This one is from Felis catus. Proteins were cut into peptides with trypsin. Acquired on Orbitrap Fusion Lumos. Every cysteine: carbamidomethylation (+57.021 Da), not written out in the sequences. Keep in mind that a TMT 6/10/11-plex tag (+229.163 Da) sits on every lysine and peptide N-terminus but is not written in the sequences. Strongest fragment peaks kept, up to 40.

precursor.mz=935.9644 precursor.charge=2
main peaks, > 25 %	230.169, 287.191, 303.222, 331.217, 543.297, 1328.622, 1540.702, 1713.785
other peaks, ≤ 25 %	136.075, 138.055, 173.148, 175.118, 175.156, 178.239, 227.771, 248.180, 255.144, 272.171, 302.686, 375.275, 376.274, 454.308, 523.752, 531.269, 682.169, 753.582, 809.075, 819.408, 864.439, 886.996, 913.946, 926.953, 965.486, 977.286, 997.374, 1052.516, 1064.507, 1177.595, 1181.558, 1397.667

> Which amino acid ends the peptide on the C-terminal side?
R = arginine.

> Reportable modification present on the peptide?
No modification to report.

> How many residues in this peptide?
15 residues long.

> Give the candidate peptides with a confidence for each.
TPDFESTGLYGAMPR 99%

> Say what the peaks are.
y1 at 175.118, y2 at 272.171, y5 at 531.269, y8 at 864.439, y9 at 965.486, y10 at 1052.516, y11 at 1181.558, y12 at 1328.622, y14 at 1540.702, b1 at 331.217, b3 at 543.297, b5 at 819.408, b8 at 1064.507, b9 at 1177.595, b11 at 1397.667, y2-NH3 at 255.144, a1 at 303.222, precursor-H2O(2+) at 926.953, Y immonium at 136.075, cleaved tag at 230.169

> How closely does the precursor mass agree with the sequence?
With a calculated m/z of 935.9640, the error comes to +0.5 ppm.

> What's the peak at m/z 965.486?
m/z 965.486 represents y9, namely the last 9 residues (TGLYGAMPR), charge 1+.

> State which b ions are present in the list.
b1, b3, b5, b8, b9 and b11.

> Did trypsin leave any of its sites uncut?
No.